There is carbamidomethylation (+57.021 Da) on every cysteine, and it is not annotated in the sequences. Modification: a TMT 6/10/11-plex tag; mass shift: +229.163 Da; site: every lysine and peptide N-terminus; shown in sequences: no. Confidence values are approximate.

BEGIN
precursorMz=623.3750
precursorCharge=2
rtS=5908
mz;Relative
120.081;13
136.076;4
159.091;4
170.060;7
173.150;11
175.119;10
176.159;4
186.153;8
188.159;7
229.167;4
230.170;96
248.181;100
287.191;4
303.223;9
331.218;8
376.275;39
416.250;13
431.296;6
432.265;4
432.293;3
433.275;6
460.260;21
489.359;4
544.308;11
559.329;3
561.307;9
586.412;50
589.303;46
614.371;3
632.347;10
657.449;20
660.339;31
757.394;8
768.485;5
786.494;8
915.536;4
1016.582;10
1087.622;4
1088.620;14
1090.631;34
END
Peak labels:
y1+ +K	376.275
y2+ +L	489.359
y3+ +P	586.412
y4+ +A	657.449
y5+ +E	786.494
y6+ +E	915.536
b1+ +T	331.218
b2+ +E	460.260
b3+ +E	589.303
b4+ +A	660.339
b5+ +P	757.394
y5-H2O+	768.485
a1+	303.223
a2+	432.265
a3+	561.307
a4+	632.347
p-H2O++	614.371
whole tag	230.170
Best candidate: TEEAPLK
Confidence in the match: 0.99
Modified residues: only the fixed ones; Theoretical neutral mass: 1244.7382 Da; Intensity explained: 57%; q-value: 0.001; Neutral mass: 1244.735 Da; Specificity: one end was not made by the enzyme; Residues the ladder does not order: none

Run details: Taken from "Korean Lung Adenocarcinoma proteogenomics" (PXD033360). The biological source of the sample is Homo sapiens. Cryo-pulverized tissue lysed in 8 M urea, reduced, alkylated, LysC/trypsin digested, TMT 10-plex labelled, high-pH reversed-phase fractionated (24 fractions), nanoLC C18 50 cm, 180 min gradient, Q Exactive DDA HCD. Experimental condition: material: lung tissue; clinical group: never-smoker lung adenocarcinoma without EGFR or ALK alteration; extract: tryptic peptides, high-pH reversed-phase fraction, global proteome; fraction: 3. Digestion protease: trypsin. Fragmentation: HCD; instrument: Q Exactive.